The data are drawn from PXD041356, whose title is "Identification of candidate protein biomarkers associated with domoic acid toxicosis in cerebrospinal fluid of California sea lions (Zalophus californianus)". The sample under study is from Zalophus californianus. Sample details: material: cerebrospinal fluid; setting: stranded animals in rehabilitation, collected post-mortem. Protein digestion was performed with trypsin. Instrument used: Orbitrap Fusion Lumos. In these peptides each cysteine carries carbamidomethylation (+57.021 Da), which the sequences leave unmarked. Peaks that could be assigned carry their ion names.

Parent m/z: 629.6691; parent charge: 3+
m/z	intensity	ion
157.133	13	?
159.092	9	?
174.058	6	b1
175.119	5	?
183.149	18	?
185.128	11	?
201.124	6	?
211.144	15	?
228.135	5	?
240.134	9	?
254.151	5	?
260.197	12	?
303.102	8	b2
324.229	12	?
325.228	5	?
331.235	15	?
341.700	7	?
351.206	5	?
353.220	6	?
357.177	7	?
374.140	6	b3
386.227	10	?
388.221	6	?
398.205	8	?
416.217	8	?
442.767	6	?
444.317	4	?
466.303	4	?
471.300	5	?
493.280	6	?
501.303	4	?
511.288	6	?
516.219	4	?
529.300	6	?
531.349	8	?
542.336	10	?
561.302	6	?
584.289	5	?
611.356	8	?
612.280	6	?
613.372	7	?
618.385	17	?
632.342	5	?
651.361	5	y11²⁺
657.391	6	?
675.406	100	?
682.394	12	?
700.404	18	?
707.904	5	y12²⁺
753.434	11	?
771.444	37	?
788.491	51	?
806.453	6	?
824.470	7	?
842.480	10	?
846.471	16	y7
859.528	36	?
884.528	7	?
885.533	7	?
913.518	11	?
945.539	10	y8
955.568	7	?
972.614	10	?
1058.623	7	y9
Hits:
1) [Acetyl]-MEAVLNELVSVEDLRK	probable
PTMs: acetylation on the N-terminus
Formula: C81H139N21O28S
Measured neutral mass: 1885.985 Da
Likely co-fragmented peptide: AAPILFASAALALGSSLALK, charge 3, m/z 629.05; its peaks: 240.134 = b3; 260.197 = y2; 331.235 = y3; 353.220 = b4; 444.317 = y4; 466.303 = b5; 531.349 = y5; 613.372 = b6; 618.385 = y6; 675.406 = y7; 771.444 = b8; 788.491 = y8; 842.480 = b9; 859.528 = y9; 913.518 = b10; 972.614 = y10